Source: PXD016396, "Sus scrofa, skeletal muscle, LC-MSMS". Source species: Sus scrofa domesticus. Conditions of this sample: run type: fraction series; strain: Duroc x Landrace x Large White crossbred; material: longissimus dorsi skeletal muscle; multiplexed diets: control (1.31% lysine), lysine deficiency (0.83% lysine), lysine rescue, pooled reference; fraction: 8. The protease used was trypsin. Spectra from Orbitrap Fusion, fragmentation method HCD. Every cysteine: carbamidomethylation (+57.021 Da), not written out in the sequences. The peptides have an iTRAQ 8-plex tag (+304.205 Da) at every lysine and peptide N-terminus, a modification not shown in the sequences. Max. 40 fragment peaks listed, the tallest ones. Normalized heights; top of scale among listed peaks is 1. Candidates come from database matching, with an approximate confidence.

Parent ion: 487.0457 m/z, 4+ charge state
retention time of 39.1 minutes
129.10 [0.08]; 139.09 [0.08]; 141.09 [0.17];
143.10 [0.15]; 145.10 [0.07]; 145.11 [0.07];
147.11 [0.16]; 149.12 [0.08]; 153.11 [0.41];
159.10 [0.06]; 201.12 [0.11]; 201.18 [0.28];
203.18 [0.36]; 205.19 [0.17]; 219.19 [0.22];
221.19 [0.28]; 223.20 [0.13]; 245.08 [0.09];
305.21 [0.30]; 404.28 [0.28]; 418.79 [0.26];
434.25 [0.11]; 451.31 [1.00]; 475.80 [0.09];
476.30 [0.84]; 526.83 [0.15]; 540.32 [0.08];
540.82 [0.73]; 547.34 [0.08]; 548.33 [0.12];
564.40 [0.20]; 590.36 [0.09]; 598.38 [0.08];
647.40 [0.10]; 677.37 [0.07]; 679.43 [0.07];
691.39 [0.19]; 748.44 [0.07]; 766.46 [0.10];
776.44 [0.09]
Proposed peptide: VKDEVSDLK, 0.99
PTMs: only the fixed ones; Chemical formula: C65[13C]21H149N20[15N]3O26; Mass error: -6.3 ppm; Share of listed intensity explained: 56%; Measured neutral mass: 1944.154 Da; Residues the ladder does not order: none
Peak assignments:
ion	m/z
internal-DE	245.08
intact tag	305.21
b1	404.28
b2²⁺	418.79
y1	451.31
b3²⁺	476.30
b4²⁺	540.82
internal-KD	548.33
y2	564.40
b5²⁺	590.36
internal-KDE	677.37
y3	679.43
b7²⁺	691.39
y4-H2O	748.44
y4	766.46
internal-KDEV	776.44